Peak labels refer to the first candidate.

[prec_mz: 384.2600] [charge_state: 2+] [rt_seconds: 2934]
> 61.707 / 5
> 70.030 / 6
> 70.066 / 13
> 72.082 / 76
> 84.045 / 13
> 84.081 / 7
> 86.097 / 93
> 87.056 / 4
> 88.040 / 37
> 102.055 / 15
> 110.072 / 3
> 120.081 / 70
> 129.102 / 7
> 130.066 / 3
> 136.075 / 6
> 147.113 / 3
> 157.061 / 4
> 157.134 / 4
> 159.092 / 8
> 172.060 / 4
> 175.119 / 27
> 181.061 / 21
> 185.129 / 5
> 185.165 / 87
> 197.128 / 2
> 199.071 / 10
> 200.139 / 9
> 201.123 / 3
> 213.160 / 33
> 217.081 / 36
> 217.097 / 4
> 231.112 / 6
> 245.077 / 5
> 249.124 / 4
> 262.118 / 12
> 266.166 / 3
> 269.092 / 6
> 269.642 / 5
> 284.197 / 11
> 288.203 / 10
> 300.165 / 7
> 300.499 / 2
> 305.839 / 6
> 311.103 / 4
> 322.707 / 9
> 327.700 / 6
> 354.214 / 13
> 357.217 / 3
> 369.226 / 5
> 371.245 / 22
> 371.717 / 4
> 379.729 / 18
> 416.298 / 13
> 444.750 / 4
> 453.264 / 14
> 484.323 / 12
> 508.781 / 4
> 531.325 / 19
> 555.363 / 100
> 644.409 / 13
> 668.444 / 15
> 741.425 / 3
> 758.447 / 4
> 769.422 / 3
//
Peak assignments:
y1 175.119
y3 371.245
y4 484.323
y5 555.363
y6 668.444
b2 213.160
b3 284.197
y3-NH3 354.214
a2 185.165
internal-LA-CO 157.134
internal-LA 185.129
internal-PV 197.128
imm P 70.066
imm V 72.082
imm L/I 86.097
First choice: VLALPVR
How sure: 95%
Monoisotopic mass: 766.5065 Da; Error: -1.4 ppm; Intensity explained: 52%; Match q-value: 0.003; Organism: Paracoccus denitrificans; Order taken from the database: P5-V6

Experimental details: Sample from Paracoccus denitrificans SD1. Conditions of this sample: material: cells. The protease here was trypsin. The mass spectrometer used was Orbitrap Exploris 480, with HCD as the fragmentation method.